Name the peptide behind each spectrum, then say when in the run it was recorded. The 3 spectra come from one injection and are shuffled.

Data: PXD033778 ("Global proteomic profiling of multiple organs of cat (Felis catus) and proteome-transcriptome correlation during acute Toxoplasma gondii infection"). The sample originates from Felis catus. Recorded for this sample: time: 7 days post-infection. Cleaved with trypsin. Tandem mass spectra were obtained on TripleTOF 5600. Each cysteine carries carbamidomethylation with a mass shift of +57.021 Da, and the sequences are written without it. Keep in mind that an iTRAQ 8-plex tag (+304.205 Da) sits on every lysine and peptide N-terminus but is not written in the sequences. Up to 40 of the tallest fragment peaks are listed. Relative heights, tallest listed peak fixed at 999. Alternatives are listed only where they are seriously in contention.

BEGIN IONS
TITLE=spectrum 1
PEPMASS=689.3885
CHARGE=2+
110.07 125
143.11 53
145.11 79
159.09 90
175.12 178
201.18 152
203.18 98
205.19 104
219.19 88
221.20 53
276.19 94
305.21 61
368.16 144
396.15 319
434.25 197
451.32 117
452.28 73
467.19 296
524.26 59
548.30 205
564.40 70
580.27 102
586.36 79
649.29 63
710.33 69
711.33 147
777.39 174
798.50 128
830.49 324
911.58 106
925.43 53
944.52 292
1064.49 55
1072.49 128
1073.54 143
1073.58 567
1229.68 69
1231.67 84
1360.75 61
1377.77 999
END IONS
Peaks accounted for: {"y1": 175.12, "intact tag": 305.21, "b1": 434.25, "b2": 548.30, "y5": 586.36, "y7": 830.49, "y8": 944.52, "b7-NH3": 1073.54, "precursor": 1377.77}
Proposed peptide: ENPFGIQIR (fairly confident, 95%)
RT (min): 34.1

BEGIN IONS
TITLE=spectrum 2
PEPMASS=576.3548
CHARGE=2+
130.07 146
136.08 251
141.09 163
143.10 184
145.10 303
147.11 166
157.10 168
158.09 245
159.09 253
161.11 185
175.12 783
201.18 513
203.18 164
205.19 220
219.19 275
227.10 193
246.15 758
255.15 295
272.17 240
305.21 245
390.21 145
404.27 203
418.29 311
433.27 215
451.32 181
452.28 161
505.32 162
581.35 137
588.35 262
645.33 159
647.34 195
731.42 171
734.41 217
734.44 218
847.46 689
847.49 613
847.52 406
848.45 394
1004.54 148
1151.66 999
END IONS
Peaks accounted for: {"imm. Y": 136.08, "y1-NH3": 158.09, "y1": 175.12, "y2-NH3": 255.15, "y2": 272.17, "intact tag": 305.21, "b1": 418.29, "b2": 581.35, "y6": 734.41}
Proposed peptide: LYTVVPR (confident, 98%)
RT (min): 30.3

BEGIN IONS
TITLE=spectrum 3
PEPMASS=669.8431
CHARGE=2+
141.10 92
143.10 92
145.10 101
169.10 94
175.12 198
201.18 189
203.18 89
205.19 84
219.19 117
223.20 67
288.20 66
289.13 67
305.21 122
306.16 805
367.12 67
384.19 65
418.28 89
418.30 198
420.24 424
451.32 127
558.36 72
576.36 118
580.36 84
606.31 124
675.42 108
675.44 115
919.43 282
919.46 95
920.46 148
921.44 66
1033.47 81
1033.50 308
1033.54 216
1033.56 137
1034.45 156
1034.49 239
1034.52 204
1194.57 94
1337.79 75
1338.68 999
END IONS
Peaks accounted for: {"y1": 175.12, "y2-NH3": 289.13, "intact tag": 305.21, "y2": 306.16, "b1": 420.24, "b2": 606.31, "y7": 919.46, "b6": 1033.54, "precursor": 1338.68}
Proposed peptide: DWLQADMR (confident, 98%)
RT (min): 30.7